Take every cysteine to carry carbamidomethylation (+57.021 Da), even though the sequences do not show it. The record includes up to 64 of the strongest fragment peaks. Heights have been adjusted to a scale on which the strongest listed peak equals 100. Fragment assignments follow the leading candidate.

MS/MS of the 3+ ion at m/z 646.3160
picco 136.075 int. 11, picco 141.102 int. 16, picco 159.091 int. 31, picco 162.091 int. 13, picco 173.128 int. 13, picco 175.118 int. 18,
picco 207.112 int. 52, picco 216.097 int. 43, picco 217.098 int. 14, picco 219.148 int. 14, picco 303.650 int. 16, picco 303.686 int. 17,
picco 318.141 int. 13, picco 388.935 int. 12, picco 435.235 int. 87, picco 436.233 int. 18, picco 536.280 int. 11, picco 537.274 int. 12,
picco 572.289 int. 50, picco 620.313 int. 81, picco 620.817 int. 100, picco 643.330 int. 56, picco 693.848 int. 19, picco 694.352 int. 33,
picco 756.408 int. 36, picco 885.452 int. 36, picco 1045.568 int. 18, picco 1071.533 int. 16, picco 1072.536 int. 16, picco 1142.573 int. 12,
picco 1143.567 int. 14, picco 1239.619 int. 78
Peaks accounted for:
immonium Y: 136.075
immonium W: 159.091
y1: 175.118
a2: 207.112
int(TN): 216.097
b2-18: 217.098
b3-18: 318.141
y3: 435.235
y4: 572.289
y10^2: 620.313
y10^2 isotope: 620.817
y5: 643.330
y11^2: 693.848
y6: 756.408
y7: 885.452
y8: 1071.533
y8 isotope: 1072.536
y9: 1142.573
y9 isotope: 1143.567
y10: 1239.619
Candidate: FSTNTFPAWELAHPYR
How sure: almost certain
PTMs: none
Chemical formula: C92H125N23O24
Calculated monoisotopic mass: 1935.9268 Da
Mass error: -0.3 ppm
Matched intensity: 80%
Bonds covered: 10 of 15
Neutral mass: 1935.926 Da

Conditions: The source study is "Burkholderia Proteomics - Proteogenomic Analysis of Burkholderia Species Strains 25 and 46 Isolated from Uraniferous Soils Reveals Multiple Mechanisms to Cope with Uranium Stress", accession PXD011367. Taxonomy: Burkholderia sp. H5.7(2011). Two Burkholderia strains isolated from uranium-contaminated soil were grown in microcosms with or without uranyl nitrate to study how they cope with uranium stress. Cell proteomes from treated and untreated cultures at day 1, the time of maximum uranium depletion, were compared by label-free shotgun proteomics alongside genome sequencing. Experimental condition: strain: SRS-46; genome: SAMN08567954; material: cells; treatment: uranyl nitrate; dose: 1000 µM uranium; time: 1 day; medium: 4 M medium with 0.04% yeast extract. The protein sample was treated with trypsin for digestion. Data were collected on Q Exactive.